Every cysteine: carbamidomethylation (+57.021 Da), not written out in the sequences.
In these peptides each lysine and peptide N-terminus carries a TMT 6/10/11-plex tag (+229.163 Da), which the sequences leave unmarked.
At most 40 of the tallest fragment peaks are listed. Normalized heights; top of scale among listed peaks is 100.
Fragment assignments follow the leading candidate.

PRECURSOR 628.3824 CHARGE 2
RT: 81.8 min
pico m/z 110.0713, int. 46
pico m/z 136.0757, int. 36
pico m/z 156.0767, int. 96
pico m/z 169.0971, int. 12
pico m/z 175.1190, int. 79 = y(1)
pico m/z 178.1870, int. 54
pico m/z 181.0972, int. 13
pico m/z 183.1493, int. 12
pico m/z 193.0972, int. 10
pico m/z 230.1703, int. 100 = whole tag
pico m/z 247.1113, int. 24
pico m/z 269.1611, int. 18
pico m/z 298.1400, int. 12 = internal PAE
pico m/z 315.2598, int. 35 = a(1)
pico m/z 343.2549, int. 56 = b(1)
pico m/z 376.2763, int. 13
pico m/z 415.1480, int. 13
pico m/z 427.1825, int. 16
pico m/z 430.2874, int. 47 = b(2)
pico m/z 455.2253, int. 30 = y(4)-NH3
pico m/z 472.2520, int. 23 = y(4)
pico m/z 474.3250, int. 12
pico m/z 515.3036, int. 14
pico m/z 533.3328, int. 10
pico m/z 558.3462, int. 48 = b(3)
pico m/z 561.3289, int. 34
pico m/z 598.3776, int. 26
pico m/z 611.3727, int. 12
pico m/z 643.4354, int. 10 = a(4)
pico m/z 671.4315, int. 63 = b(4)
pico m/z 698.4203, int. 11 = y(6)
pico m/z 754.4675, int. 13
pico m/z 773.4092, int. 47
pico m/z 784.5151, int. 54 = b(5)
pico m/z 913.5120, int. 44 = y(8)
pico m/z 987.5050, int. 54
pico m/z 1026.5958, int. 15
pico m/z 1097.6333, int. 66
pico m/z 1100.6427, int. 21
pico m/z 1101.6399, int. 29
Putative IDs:
- LSQLLPAER - high
Mods: only the fixed ones
Matched intensity: 46%
Cleavages seen: 6 of 8
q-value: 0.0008
From protein: Sorting nexin-15 (SNX15, Q9NRS6)
Residues whose order the peaks leave open: P6-E8

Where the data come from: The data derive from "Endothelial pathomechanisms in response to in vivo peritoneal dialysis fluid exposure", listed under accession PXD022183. The sample was obtained from Homo sapiens. Digested with trypsin. Fragmentation: HCD; instrument: Q Exactive.